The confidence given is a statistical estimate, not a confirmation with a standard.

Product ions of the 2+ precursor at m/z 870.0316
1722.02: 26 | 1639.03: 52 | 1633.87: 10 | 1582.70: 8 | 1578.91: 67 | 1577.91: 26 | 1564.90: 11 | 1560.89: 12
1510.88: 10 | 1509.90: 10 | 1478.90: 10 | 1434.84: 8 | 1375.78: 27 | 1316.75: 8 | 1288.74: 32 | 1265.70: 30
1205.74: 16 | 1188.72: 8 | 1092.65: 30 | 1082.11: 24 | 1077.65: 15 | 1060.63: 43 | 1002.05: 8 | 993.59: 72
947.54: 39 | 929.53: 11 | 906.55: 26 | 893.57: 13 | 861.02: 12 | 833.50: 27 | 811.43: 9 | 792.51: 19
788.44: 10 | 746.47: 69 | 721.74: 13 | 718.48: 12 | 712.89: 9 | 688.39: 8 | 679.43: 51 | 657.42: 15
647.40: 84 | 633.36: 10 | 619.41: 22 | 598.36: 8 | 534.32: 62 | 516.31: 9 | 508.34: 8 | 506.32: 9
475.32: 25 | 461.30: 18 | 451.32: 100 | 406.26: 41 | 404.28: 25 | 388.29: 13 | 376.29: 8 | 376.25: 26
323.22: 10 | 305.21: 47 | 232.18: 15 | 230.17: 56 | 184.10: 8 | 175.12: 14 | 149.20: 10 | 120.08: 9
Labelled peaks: 451.32 is y_1 | 679.43 is y_2 | 792.51 is y_3 | 906.55 is y_4 | 993.59 is y_5 | 1092.65 is y_6 | 1205.74 is y_7 | 406.26 is b_1 | 534.32 is b_2 | 647.40 is b_3 | 746.47 is b_4 | 833.50 is b_5 | 947.54 is b_6 | 1060.63 is b_7 | 1288.74 is b_8 | 1188.72 is y_7-NH3 | 516.31 is b_2-H2O | 929.53 is b_6-H2O | 506.32 is a_2 | 619.41 is a_3 | 718.48 is a_4 | 861.02 is prec-H2O(2+) | 305.21 is tag ion
Possible peptides:
#1 (tmtpro)-TQLVSNLK(succ)K(tmtpro) (good)
PTMs: a TMTpro tag on the N-terminus, succinylation on K8 and a TMTpro tag on K9 | Elemental formula: C65[13C]14H137N15[15N]4O23 | Mass error: +0.0 ppm | From protein: Aspartate aminotransferase, mitochondrial (Got2, P05202) | Protein's organism: Mus musculus | Residues whose order the peaks leave open: none

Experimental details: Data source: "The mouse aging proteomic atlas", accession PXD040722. Species of origin: Mus musculus. Conditions of this sample: strain: C57BL/6J; genotype: wild type; mixed in run: ages 6, 15, 24 and 30 months. The protease used was trypsin. Tandem mass spectra were obtained on Orbitrap Fusion Lumos.